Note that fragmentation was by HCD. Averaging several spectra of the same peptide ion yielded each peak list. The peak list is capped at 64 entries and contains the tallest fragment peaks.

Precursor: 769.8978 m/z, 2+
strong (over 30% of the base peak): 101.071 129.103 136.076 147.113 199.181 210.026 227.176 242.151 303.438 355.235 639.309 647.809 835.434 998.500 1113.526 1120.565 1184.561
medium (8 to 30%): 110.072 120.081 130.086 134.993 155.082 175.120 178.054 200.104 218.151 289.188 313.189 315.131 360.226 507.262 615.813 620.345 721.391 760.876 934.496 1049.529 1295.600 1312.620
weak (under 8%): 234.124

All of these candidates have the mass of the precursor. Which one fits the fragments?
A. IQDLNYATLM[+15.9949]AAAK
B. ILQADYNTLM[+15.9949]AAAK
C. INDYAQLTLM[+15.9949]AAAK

Selected: B, ILQADYNTLM[+15.9949]AAAK.

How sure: almost certain
Matched peaks:
ion	m/z
imm Q	101.071
y1-H2O	129.103
y1-NH3	130.086
imm Y	136.076
y1	147.113
a2	199.181
internal-QA	200.104
y2	218.151
b2	227.176
internal-LQ	242.151
y3	289.188
internal-LQA	313.189
internal-QAD	315.131
b3	355.235
y4	360.226
y5	507.262
y6	620.345
y12-H2O++	647.809
y7	721.391
y8	835.434
y9-CH4SO	934.496
y9	998.500
y10-CH4SO	1049.529
y10	1113.526
y11-CH4SO	1120.565
y11	1184.561
y12-NH3	1295.600
y12	1312.620